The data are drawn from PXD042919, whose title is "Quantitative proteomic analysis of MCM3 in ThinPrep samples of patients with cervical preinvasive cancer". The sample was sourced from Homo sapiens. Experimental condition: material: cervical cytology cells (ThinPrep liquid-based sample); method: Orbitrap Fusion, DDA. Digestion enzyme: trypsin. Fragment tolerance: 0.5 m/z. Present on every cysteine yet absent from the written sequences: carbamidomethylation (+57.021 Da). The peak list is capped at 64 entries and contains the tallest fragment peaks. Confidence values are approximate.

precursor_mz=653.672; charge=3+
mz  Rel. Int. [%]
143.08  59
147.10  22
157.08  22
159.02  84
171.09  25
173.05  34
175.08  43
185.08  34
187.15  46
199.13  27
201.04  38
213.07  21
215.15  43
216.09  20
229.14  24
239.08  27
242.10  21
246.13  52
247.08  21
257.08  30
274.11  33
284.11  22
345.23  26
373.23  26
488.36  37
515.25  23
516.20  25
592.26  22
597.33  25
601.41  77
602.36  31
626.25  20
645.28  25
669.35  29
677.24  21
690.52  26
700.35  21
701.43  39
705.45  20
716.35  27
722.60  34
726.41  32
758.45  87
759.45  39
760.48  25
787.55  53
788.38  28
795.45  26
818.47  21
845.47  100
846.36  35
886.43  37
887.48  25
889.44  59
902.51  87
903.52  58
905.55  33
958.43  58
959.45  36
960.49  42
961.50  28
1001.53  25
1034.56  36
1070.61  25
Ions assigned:
175.08 y1
345.23 y3
515.25 y5
701.43 y6
758.45 y7
889.44 y8
960.49 y9
845.47 y16(2+)
597.33 b6
726.41 b7
886.43 b8
1070.61 b10
601.41 b11(2+)
157.08 y1-H2O
592.26 b11-H2O(2+)
242.10 a2
159.02 imm(W)
759.45 y7 M+1
887.48 b8 M+1
961.50 y9 M+1
First choice: RLGNGVQ(+0.98)CLAMGWGLLGR, 0.70; RLGN(+0.98)GVQCLAMGWGLLGR, 0.25
Same sequence; the site is what is uncertain.
Protein match: Neutrophil elastase (ELANE, P08246)